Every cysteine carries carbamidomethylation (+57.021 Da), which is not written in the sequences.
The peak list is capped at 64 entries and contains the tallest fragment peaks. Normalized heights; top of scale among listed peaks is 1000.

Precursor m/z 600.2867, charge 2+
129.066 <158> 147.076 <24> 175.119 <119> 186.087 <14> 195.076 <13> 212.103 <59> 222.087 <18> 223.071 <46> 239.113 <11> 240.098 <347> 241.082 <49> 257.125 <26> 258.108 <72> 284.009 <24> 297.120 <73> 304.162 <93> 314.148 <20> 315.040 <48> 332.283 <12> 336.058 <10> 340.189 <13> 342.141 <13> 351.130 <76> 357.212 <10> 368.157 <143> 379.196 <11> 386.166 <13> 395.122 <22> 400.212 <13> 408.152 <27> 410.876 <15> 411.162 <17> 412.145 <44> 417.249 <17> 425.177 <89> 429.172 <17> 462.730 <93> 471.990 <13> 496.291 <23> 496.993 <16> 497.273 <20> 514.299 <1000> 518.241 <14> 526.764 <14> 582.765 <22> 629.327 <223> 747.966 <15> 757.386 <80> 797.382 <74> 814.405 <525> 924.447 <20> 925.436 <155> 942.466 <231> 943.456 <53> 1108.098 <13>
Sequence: Q(+0.98)QQGQDPLER, good; QQ(+0.98)QGQDPLER, speculative
PTMs: deamidation on Q1
Precursor error: +0.8 ppm
Intensity explained: 80%
Source protein: Stabilizer of axonemal microtubules 4 (SAXO4, Q7Z5V6)
Residues: 156-165
Species: Homo sapiens
Precursor neutral mass: 1198.559 Da
Order taken from the database: Q1-Q2
Marked peaks for the leading candidate:
129.066 <158>(unknown) 147.076 <24>(unknown) 175.119 <119>(y1) 186.087 <14>(internal QG) 195.076 <13>(unknown) 212.103 <59>(unknown) 222.087 <18>(unknown) 223.071 <46>(unknown) 239.113 <11>(unknown) 240.098 <347>(b2-H2O) 241.082 <49>(b2-NH3) 257.125 <26>(internal QQ) 258.108 <72>(b2) 284.009 <24>(unknown) 297.120 <73>(unknown) 304.162 <93>(y2) 314.148 <20>(internal QQG) 315.040 <48>(unknown) 332.283 <12>(unknown) 336.058 <10>(unknown) 340.189 <13>(internal PLE) 342.141 <13>(unknown) 351.130 <76>(unknown) 357.212 <10>(unknown) 368.157 <143>(b3-H2O) 379.196 <11>(y6++) 386.166 <13>(b3) 395.122 <22>(unknown) 400.212 <13>(unknown) 408.152 <27>(unknown) 410.876 <15>(unknown) 411.162 <17>(unknown) 412.145 <44>(unknown) 417.249 <17>(y3) 425.177 <89>(b4-H2O) 429.172 <17>(internal QGQD) 462.730 <93>(y8-H2O++) 471.990 <13>(unknown) 496.291 <23>(y4-H2O) 496.993 <16>(unknown) 497.273 <20>(y4-NH3) 514.299 <1000>(y4) 518.241 <14>(unknown) 526.764 <14>(y9-H2O++) 582.765 <22>(unknown) 629.327 <223>(y5) 747.966 <15>(unknown) 757.386 <80>(y6) 797.382 <74>(y7-NH3) 814.405 <525>(y7) 924.447 <20>(y8-H2O) 925.436 <155>(y8-NH3) 942.466 <231>(y8) 943.456 <53>(unknown) 1108.098 <13>(unknown)

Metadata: Organism: Homo sapiens. Fragmented by HCD.